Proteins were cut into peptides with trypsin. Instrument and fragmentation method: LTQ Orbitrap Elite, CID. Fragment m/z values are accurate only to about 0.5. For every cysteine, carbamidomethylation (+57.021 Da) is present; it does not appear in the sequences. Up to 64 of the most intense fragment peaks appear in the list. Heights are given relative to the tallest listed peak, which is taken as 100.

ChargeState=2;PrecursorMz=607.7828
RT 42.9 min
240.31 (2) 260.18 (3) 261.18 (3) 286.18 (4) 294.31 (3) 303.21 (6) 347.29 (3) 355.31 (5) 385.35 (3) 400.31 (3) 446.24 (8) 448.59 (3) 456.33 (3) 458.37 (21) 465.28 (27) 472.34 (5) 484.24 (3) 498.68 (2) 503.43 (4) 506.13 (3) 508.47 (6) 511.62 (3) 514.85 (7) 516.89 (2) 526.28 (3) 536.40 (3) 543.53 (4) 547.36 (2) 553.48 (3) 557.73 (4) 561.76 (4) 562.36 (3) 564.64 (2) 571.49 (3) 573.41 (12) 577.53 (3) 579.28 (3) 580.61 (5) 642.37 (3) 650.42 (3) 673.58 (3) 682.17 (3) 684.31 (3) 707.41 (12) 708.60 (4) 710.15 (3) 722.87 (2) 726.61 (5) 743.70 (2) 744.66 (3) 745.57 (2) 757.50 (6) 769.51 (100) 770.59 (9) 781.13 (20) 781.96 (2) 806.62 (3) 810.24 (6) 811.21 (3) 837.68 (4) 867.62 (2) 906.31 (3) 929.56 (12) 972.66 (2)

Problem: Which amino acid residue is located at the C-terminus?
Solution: That is arginine (R).

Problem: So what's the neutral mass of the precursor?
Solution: The m/z less the proton mass (1.00728), all multiplied by 2, is 1213.551 Da.

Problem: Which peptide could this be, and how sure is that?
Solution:
- ADVCPVDPWR: confident, 99%

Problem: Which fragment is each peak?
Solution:
458.37 y3
573.41 y4
769.51 y6
929.56 y7
465.28 y7^2+
286.18 b3
446.24 b4
642.37 b6
757.50 b7
770.59 y6 isotope

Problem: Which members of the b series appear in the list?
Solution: b3, b4, b6 and b7.

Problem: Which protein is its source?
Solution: Trithorax group protein osa (osa, Q8IN94), residues 1797 to 1806 (not unique: other genes encoding it, 1).